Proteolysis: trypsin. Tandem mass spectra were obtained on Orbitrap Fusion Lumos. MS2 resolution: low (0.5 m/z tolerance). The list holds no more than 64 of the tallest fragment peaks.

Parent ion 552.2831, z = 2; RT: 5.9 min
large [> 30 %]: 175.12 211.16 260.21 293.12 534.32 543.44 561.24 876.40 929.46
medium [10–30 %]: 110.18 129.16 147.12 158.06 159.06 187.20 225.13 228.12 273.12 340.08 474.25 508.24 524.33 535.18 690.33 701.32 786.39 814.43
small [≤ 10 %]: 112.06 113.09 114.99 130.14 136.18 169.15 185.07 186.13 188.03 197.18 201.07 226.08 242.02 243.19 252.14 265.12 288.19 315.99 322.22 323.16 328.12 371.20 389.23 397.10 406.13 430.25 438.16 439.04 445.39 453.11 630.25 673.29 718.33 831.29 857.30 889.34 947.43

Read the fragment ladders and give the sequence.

In neutral form, the 2+ precursor at m/z 552.2831 has a mass of 1102.552 Da.

y series, C-terminal end first, starting from the mass of water plus a proton (19.018):
y1 175.12: +156.10 = R
y? 474.25: +299.13 = a gap that fits L/I + W (order open)
y? 561.24: +86.99 = S
y? 690.33: +129.09 = E
y? 876.40: +186.07 = W
Beyond the last y ion, up to the whole peptide (MH+): 227.16 = a gap that fits A + R, or K/Q + V, or L/I + N (order open)

The b series goes from the N-terminus, and its starting value is a proton (1.007):
b2 228.12: +227.11 = a gap that fits A + R, or K/Q + V, or L/I + N (order open)
b? 630.25: +402.13 = an unread stretch
b? 701.32: +71.07 = A
b? 814.43: +113.11 = L/I
b? 929.46: +115.03 = D
From the last b ion to the whole peptide (MH+, less water): 156.09 = R

Result: {227.11}WESALDR, incomplete where a mass is shown. Read L as L or I.

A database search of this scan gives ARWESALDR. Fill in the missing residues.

The gap of 227.11 is AR, calculated 227.138.
Total: 1102.552 Da calculated, 1102.552 Da from the precursor.

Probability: 99%
What each peak is: 175.12 -> y(1); 876.40 -> y(7); 929.46 -> b(8); 543.44 -> parent-H2O++; 561.24 -> y(5); 211.16 -> b(2)-NH3; 690.33 -> y(6); 701.32 -> b(6); 814.43 -> b(7); 228.12 -> b(2); 273.12 -> y(2)-NH3; 474.25 -> y(4); 158.06 -> y(1)-NH3; 159.06 -> W immonium; 786.39 -> a(7); 397.10 -> b(3)-NH3; 630.25 -> b(5)